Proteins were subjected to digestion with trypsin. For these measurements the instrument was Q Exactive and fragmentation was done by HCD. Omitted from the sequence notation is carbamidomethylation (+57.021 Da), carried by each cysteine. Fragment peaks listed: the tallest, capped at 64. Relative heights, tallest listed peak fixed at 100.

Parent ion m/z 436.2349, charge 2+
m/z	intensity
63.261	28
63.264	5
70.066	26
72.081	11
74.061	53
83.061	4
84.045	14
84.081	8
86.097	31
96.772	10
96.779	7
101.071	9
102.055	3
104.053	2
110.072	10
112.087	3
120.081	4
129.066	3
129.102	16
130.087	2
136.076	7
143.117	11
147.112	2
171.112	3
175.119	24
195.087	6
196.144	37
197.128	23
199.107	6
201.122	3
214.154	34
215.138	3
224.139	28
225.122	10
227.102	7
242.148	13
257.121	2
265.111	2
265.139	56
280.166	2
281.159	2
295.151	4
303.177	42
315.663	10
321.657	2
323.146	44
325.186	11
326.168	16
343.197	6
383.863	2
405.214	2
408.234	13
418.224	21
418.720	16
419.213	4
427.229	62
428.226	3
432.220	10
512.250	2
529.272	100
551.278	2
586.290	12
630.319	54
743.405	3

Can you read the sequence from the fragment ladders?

In neutral form, the 2+ precursor at m/z 436.2349 has a mass of 870.455 Da.

Reading from the C-terminal end, the y series starts at water plus a proton (19.018):
y1 175.119: +156.101 = R
y2 303.177: +128.058 = Q
y3 432.220: +129.043 = E
y4 529.272: +97.052 = P
y5 630.319: +101.047 = T
y6 743.405: +113.086 = L/I
Subtract the last y ion from the whole peptide (MH+): 128.06 = Q

With a proton (1.007) as the starting point, the b ladder from the N-terminus reads:
b2 242.148: +241.141 = possibly L/I + Q (order not shown)
b3 343.197: +101.049 = T

The matched peptide reads QLTPEQR and has a calculated mass of 870.456 Da. These steps cannot tell L from I.

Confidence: confident
Annotated peaks:
y1: 175.119
y2: 303.177
y3: 432.220
y4: 529.272
y4++: 265.139
y5: 630.319
y5++: 315.663
y6: 743.405
b2: 242.148
b3: 343.197
y4-NH3: 512.250
b2-H2O: 224.139
b2-NH3: 225.122
b3-H2O: 325.186
b3-NH3: 326.168
b5-H2O: 551.278
a1: 101.071
a2: 214.154
prec-H2O++: 427.229
TP-CO internal: 171.112
LT-H2O internal: 197.128
TP internal: 199.107
LT internal: 215.138
PE internal: 227.102
immonium P: 70.066
immonium T: 74.061
immonium E-H2O: 84.045
immonium L/I: 86.097
immonium E: 102.055
immonium R-NH3: 112.087